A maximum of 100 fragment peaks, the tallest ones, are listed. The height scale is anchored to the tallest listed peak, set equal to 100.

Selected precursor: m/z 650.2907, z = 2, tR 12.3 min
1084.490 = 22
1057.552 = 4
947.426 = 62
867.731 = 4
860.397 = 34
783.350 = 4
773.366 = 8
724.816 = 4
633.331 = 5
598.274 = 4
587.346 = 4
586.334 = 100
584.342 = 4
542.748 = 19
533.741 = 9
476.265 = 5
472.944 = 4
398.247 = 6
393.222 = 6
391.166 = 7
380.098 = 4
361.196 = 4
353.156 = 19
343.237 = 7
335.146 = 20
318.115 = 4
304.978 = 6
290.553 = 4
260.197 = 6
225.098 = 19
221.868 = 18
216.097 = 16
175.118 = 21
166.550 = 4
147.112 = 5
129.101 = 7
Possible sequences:
- SQHSSSTSHWR	firm, 99%
Calculated monoisotopic mass: 1298.5752 Da
Precursor error: -6.4 ppm
Matched intensity: 53%
Bonds covered: 6 of 10
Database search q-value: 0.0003
Residues the ladder does not order: S1-Q2, S6-H9
Fragment matches: y1 = 175.12, y2 = 361.20, y6 = 773.37, y7 = 860.40, y8 = 947.43, y9 = 1084.49, y9 2+ = 542.75, b2 = 216.10, b3 = 353.16, y9-H2O 2+ = 533.74, b3-H2O = 335.15, internal-HS = 225.10

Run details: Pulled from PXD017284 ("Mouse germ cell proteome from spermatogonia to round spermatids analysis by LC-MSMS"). Derived from Mus musculus. Recorded for this sample: material: male germ cells; fraction: fraction 2. The proteins were cleaved with trypsin. Recorded with HCD fragmentation (instrument: Q Exactive HF).